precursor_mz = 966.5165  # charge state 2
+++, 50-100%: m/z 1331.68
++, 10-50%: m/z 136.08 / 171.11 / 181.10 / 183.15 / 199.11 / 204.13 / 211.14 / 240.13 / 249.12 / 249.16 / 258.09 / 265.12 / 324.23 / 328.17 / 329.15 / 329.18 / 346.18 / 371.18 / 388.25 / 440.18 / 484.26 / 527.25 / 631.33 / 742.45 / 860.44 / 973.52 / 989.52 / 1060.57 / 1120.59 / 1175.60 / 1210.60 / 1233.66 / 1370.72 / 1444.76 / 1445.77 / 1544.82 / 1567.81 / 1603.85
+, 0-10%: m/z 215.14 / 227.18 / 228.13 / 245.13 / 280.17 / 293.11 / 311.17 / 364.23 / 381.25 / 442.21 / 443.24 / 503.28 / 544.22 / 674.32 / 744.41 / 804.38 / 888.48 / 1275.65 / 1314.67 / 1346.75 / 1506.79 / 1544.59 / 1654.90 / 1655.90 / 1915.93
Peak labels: 204.13 = y2 +GK, 388.25 = y4 +AI, 503.28 = y5 +D, 860.44 = y8 +DEL, 973.52 = y9 +I, 1120.59 = y10 +F, 1233.66 = y11 +I, 1346.75 = y12 +I, 1506.79 = y13 +C[Carbamidomethyl], 1603.85 = y14 +P, 329.18 = b3 +EKA, 240.13 = b2-H2O, 311.17 = b3-H2O, 371.18 = int PC[Carbamidomethyl]I, 442.21 = int APC[Carbamidomethyl]I, 484.26 = int PC[Carbamidomethyl]II, 631.33 = int PC[Carbamidomethyl]IIF, 744.41 = int PC[Carbamidomethyl]IIFI
ID: EKAPC[Carbamidomethyl]IIFIDELDAIGK (favoured); EKAPC[Carbamidomethyl]IIFIDEIDAIGK (outside chance)
Leucine and isoleucine cannot be told apart here.
Precursor neutral mass: 1931.018 Da
Likely interfering peptide: YIPIIGVDATTEAVEAIR (2+, m/z 966.03): 888.48 = y8, 989.52 = y9, 1060.57 = y10, 1175.60 = y11, 1331.68 = y13, 1444.76 = y14, 1654.90 = y16

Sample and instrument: Sample details: organism: Treponema phagedenis; material: cell pellet. The proteins underwent trypsin digestion. The instrument used was Q Exactive.